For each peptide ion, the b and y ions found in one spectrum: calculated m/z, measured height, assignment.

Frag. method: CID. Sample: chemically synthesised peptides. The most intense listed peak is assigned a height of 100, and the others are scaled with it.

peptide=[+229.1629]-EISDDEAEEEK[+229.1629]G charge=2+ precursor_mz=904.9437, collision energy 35
359.213|46% b1, 433.297|30% y2
446.235|2% y6(2+), 472.297|23% b2
559.329|14% b3, 562.340|23% y3
568.269|4% y8(2+), 625.783|2% y9(2+)
669.299|52% y10(2+), 674.356|77% b4
691.382|36% y4, 725.841|7% y11(2+)
789.383|100% b5, 820.425|29% y5
867.428|4% b11(2+), 891.462|20% y6
918.425|18% b6, 989.462|11% b7
1020.505|45% y7, 1118.505|23% b8
1135.532|41% y8, 1247.548|11% b9
1250.559|9% y9, 1337.591|14% y10
1376.590|7% b10, 1450.675|7% y11

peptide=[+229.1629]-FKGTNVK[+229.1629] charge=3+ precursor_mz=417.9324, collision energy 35
238.176|1% y2(2+), 253.170|2% b2(2+)
281.681|2% b3(2+), 295.197|9% y3(2+)
332.205|15% b4(2+), 345.721|4% y4(2+)
374.232|5% y5(2+), 376.276|100% y1
377.239|21% b1, 389.226|19% b5(2+)
438.279|14% y6(2+), 475.344|33% y2
505.334|20% b2, 562.355|5% b3
589.387|30% y3, 663.403|10% b4

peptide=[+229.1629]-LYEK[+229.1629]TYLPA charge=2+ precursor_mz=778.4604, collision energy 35
343.254|2% b1, 496.813|2% b4(2+)
506.318|1% b2, 547.337|7% b5(2+)
564.303|1% y5, 607.337|5% y8(2+)
628.868|69% b6(2+), 635.360|6% b3
685.410|100% b7(2+), 733.937|8% b8(2+)
921.561|3% y6, 992.618|1% b4
1050.603|1% y7, 1213.667|6% y8
1256.729|2% b6, 1369.813|6% b7

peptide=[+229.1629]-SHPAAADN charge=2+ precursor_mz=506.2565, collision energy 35
248.088|10% y2, 311.679|14% b4(2+)
317.202|4% b1, 319.125|2% y3
347.198|41% b5(2+), 382.716|23% b6(2+)
390.162|7% y4, 440.230|100% b7(2+)
454.261|42% b2, 461.199|4% y5
558.252|23% y6, 622.351|22% b4
693.388|15% b5, 764.425|7% b6

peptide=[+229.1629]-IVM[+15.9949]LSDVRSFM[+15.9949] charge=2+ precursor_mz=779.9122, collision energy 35
343.254|8% b1, 655.323|100% y5
697.389|23% b10(2+), 770.350|23% y6
904.501|85% b6

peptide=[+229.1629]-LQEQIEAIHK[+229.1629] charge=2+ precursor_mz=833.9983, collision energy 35
343.254|19% b1, 376.276|61% y1
413.753|2% y5(2+), 471.313|23% b2
513.335|94% y2, 598.845|1% y8(2+)
600.355|42% b3, 626.419|29% y3
646.364|2% b9(2+), 662.875|6% y9(2+)
697.456|56% y4, 728.414|55% b4
826.498|23% y5, 841.498|21% b5
939.582|29% y6, 970.541|63% b6
1041.578|72% b7, 1067.641|24% y7
1154.662|100% b8, 1196.684|26% y8
1291.721|42% b9, 1324.742|26% y9

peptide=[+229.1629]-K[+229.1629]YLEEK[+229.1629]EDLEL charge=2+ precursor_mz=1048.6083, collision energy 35
587.428|4% b1, 739.963|4% b6(2+)
750.491|3% b2, 804.484|9% b7(2+)
861.998|100% b8(2+), 863.576|21% b3
918.540|15% b9(2+), 975.556|5% y6
983.061|34% b10(2+), 992.618|20% b4
1104.599|3% y7, 1121.661|4% b5
1233.641|1% y8, 1346.725|1% y9
1509.789|3% y10

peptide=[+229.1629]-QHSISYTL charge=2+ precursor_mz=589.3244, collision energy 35
233.150|11% y2, 348.206|15% b4(2+)
358.229|2% b1, 391.722|16% b5(2+)
396.213|3% y3, 473.253|23% b6(2+)
483.245|5% y4, 495.288|8% b2
523.777|100% b7(2+), 582.320|7% b3
683.361|2% y6, 695.404|33% b4
782.436|16% b5, 945.499|16% b6

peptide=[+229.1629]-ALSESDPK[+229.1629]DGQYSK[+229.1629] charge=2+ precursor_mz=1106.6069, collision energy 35
376.276|3% y1, 414.291|3% b2
463.308|3% y2, 501.323|2% b3
626.371|3% y3, 630.366|4% b4
690.898|48% y8(2+), 701.385|4% b9(2+)
717.398|3% b5, 791.927|4% y10(2+)
811.451|52% y5, 832.425|94% b6
856.449|1% y11(2+), 875.457|2% b12(2+)
899.965|3% y12(2+), 918.973|1% b13(2+)
926.478|5% y6, 956.507|4% y13(2+)
1286.736|2% b8, 1380.789|100% y8
1401.763|45% b9, 1458.784|2% b10
1495.816|3% y9, 1582.848|4% y10
1586.843|2% b11, 1711.890|1% y11
1749.906|2% b12, 1798.922|3% y12
1836.938|2% b13, 1912.006|1% y13

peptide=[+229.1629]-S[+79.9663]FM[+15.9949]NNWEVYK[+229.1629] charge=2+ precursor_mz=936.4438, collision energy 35
376.276|85% y1, 397.169|32% b1
534.290|5% y6(2+), 539.339|100% y2
544.237|5% b2, 591.311|3% y7(2+)
638.407|82% y3, 664.829|7% y8(2+)
691.272|20% b3, 738.363|1% y9(2+)
767.450|48% y4, 805.315|33% b4
919.358|59% b5, 953.529|65% y5
1067.572|43% y6, 1105.438|20% b6
1181.615|43% y7, 1234.480|30% b7
1328.651|14% y8, 1333.549|44% b8
1475.719|33% y9, 1496.612|32% b9

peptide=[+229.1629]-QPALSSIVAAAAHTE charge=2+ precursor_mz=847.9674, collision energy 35
358.229|31% b1, 386.167|16% y3
455.282|18% b2, 457.204|7% y4
485.254|2% y10(2+), 526.319|7% b3
528.241|9% y5, 585.312|6% y12(2+)
599.278|7% y6, 620.830|12% y13(2+)
639.403|15% b4, 669.357|2% y14(2+)
670.315|13% y7, 723.917|58% b13(2+)
726.435|14% b5, 769.384|9% y8
774.441|100% b14(2+), 813.467|10% b6
882.468|2% y9, 926.551|21% b7
969.500|3% y10, 1025.619|25% b8
1056.532|6% y11, 1096.656|27% b9
1167.693|31% b10, 1169.616|8% y12
1238.731|41% b11, 1240.653|9% y13
1309.768|68% b12, 1337.706|23% y14

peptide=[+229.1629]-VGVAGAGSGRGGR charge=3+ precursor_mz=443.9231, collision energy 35
175.119|7% y1, 251.646|4% y5(2+)
289.162|20% y3, 295.162|4% y6(2+)
323.673|7% y7(2+), 329.239|20% b1
359.191|7% y8(2+), 386.260|15% b2
387.702|13% y9(2+), 423.220|13% y10(2+)
472.755|4% y11(2+), 485.328|83% b3
501.265|100% y12(2+), 502.284|13% y5
521.304|15% b10(2+), 556.366|28% b4
578.325|50% b12(2+), 589.316|11% y6
613.387|74% b5, 646.338|7% y7
684.424|17% b6, 741.446|11% b7
774.397|4% y9, 828.478|9% b8
845.434|7% y10

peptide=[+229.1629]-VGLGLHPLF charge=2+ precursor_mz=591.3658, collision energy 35
279.170|4% y2, 329.239|1% b1
376.223|36% y3, 403.758|38% b6(2+)
452.284|12% b7(2+), 499.344|3% b3
508.826|64% b8(2+), 513.282|3% y4
556.366|4% b4, 669.450|28% b5
806.509|100% b6, 853.493|1% y8

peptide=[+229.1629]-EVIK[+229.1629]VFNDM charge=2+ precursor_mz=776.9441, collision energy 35
359.213|10% b1, 458.281|9% b2
464.815|16% b4(2+), 514.349|18% b5(2+)
571.365|8% b3, 587.884|20% b6(2+)
625.265|4% y5, 644.905|19% b7(2+)
702.419|100% b8(2+), 928.623|6% b4
982.523|10% y6, 1027.692|4% b5
1095.607|9% y7, 1174.760|2% b6
1194.675|8% y8